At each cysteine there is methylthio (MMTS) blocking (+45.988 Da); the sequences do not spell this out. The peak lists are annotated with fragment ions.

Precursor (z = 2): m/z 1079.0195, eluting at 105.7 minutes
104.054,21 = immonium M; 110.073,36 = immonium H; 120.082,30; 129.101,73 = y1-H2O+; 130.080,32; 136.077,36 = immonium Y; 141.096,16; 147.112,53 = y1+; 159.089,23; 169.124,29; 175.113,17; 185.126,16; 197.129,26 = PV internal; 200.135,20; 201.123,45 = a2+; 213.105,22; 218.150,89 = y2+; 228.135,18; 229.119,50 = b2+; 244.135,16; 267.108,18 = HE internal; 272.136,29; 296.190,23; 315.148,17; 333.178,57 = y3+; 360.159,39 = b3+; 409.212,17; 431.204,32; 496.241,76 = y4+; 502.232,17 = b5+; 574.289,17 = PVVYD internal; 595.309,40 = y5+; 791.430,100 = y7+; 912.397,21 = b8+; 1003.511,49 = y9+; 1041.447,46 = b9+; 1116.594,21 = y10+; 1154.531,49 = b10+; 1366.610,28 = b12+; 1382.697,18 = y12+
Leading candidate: DLMAASWHELPDPVVYDAK
Estimated confidence: 0.99
Close rivals: nothing close
Elemental formula: C98H145N23O30S
Calculated mass: 2156.0248 Da
Mass error: -0.2 ppm
Share of listed intensity explained: 74%
Backbone bonds with an ion: 13 of 18
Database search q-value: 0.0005
Neutral mass: 2156.024 Da
Residues the ladder does not order: D1-L2, S6-W7, P11-D12, P13-V14

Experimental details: The biological material was derived from Solanum tuberosum. Recorded for this sample: material: tuber tissue. Peptides were produced with trypsin as the protease. MS/MS acquired on Q Exactive.